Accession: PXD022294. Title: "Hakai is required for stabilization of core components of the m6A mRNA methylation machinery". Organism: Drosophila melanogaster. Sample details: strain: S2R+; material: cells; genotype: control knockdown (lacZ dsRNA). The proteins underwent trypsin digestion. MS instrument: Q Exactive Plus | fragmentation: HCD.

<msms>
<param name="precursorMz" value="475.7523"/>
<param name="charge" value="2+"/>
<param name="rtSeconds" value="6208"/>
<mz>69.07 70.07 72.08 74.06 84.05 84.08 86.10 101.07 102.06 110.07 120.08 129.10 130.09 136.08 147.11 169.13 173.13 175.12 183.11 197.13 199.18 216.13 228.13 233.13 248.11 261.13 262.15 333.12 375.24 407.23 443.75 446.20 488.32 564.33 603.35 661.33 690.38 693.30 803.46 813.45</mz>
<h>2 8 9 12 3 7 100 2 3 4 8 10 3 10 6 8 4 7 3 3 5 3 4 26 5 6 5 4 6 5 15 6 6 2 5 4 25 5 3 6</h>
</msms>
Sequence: M[Oxidation]LSDILSR
Conf.: 99%
Close rivals: none found
Chemical formula: C39H71N11O14S | Monoisotopic mass: 949.4903 Da | Error: -0.2 ppm | Intensity explained: 58% | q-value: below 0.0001 | Source protein: Protein furry (fry, Q9VT28) | Organism: Drosophila melanogaster | Observed mass: 949.490 Da | Residues whose order the peaks leave open: none
Fragment ions: Imm-L/I at 86.10, a2 at 233.13, y6 at 690.38, prec-CH4SO++ at 443.75, y1 at 175.12, b2 at 261.13, y3 at 375.24, y4 at 488.32, y5 at 603.35, y2 at 262.15, b2-CH4SO at 197.13, y7 at 803.46